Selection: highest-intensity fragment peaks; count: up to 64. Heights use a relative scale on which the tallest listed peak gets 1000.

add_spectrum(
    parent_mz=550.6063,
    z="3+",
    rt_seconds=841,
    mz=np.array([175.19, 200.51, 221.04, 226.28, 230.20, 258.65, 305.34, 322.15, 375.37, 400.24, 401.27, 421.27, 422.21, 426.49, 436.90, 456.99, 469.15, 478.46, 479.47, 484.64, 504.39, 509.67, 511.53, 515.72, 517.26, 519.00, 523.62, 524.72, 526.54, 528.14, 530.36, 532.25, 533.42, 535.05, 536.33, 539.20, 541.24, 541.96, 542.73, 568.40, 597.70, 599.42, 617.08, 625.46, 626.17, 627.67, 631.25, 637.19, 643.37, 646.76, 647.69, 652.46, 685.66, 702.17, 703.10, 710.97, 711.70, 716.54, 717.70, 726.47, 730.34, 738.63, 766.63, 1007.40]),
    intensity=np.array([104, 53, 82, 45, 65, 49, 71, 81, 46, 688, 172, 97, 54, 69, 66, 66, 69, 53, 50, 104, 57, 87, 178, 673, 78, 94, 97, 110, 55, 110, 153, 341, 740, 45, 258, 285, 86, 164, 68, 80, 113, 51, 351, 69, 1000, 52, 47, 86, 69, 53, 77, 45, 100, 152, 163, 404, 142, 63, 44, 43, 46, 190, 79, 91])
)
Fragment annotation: 175.19 y1; 230.20 b2; 400.24 y3; 401.27 y3 M+1; 504.39 b7++; 568.40 b8++; 617.08 b9-H2O++; 625.46 y5-H2O; 626.17 b9++; 643.37 y5; 710.97 y10++; 738.63 b11++; 1007.40 b7
Ranked matches:
  TQQH(cam)YYEKDPKR	0.50
  TQQHYYE(cam)KDPKR	0.20
  another sequence or form	0.30
These differ only in where the modification sits.
Observed mass: 1648.797 Da

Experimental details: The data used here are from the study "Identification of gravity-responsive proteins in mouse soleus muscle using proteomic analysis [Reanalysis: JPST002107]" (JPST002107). The sample was prepared from Mus musculus. Digest: trypsin. Instrument: LTQ Orbitrap Elite; fragmentation: CID. Expect fragment mass errors of up to 0.5 m/z.